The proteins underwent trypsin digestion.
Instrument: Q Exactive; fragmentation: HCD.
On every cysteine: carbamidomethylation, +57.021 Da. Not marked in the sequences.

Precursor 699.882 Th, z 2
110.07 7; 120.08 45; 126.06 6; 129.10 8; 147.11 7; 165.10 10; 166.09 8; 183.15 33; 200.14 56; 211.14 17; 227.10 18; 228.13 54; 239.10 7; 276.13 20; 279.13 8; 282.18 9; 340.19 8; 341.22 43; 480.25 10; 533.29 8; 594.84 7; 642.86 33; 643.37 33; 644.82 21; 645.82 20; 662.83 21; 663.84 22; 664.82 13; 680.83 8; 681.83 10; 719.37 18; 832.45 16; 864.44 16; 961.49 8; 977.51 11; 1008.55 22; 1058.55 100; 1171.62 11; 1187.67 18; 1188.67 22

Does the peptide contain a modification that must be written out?
No modification to report.

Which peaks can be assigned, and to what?
  533.29 y5
  719.37 y6
  832.45 y7
  961.49 y8
  1058.55 y9
  642.86 y11(2+)
  228.13 b2
  341.22 b3
  200.14 a2
  183.15 int LP-28
  211.14 int LP
  227.10 int PE
  340.19 int LPE
  643.37 y11(2+) M+1

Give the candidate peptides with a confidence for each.
NLLPEIWAMGVR (confidence 99%)